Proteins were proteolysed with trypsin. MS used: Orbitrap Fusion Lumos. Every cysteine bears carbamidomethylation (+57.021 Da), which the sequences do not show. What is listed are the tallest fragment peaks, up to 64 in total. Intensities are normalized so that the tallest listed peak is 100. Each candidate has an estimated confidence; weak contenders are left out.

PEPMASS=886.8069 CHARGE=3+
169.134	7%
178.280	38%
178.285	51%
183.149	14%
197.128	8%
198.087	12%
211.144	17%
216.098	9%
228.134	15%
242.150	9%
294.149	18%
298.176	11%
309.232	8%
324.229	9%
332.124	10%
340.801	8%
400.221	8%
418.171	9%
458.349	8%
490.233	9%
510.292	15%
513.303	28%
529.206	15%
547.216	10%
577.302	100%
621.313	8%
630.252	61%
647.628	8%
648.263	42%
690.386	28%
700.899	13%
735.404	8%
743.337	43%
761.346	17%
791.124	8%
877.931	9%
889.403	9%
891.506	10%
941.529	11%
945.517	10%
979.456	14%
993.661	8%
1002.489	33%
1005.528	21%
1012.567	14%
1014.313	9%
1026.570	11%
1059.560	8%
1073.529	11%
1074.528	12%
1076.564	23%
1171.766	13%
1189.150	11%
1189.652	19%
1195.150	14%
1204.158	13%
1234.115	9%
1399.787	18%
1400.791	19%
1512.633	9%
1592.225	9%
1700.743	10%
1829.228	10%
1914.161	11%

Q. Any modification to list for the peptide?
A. Yes. Reportable: cyclisation to pyroglutamate on the N-terminus and oxidation on M24.

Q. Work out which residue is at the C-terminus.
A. Lysine, K.

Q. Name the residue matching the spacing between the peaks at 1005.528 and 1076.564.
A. Gap 71.036: alanine (A), residue mass 71.037.

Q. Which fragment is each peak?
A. {"y2 +M[Oxidation]K": 294.149, "y5 +PSV": 577.302, "y6 +L": 690.386, "y9 +DTV": 1005.528, "y10 +A": 1076.564, "y11 +I": 1189.652, "y13 +PL": 1399.787, "b3 +[Gln->pyro-Glu]-QGY": 332.124, "b5 +SQ": 547.216, "b6 +T": 648.263, "b7 +L": 761.346, "b8 +Q": 889.403, "b9 +L": 1002.489, "b10 +A": 1073.529, "y5-CH4SO": 513.303, "y9-CH4SO": 941.529, "y10-CH4SO": 1012.567, "y14-NH3^2": 735.404, "b5-H2O": 529.206, "b6-H2O": 630.252, "b7-H2O": 743.337, "internal PL-CO": 183.149, "internal SQ-H2O": 198.087, "internal PL": 211.144, "internal SQ": 216.098, "internal LQ": 242.150, "internal SPL": 298.176, "internal PLI": 324.229, "internal PLIAD": 510.292, "b10+i": 1074.528, "y13+i": 1400.791}

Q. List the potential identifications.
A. [Gln->pyro-Glu]-QGYSQTLQLAVSPLIADTVLPSVM[Oxidation]K - confident

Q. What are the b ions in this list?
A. b3, b5, b6, b7, b8, b9 and b10.

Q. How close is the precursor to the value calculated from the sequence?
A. Calc. m/z 886.8068, error +0.1 ppm.